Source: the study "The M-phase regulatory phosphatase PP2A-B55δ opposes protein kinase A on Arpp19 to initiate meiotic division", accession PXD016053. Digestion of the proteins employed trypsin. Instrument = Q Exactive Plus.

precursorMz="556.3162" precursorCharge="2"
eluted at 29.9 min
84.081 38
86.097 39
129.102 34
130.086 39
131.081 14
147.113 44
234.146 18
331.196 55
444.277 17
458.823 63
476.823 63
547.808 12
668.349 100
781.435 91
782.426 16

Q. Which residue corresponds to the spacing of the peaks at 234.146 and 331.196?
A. Measured gap 97.050 versus residue mass 97.053: a match to proline (P).

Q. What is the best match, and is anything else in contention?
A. WIRPDLPSK [99%]

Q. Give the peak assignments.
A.
84.081 K-NH3 immonium
86.097 L/I immonium
129.102 y1-H2O
130.086 y1-NH3
147.113 y1
234.146 y2
331.196 y3
444.277 y4
547.808 p-NH3^2+
668.349 b5
781.435 b6

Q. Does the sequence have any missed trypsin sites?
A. There are none.

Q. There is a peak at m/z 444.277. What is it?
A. The peak at m/z 444.277 is the ion y4, which here means the last 4 residues (LPSK), charge 1+.

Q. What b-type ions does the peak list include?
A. b5 and b6.

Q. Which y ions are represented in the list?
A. y1, y2, y3 and y4.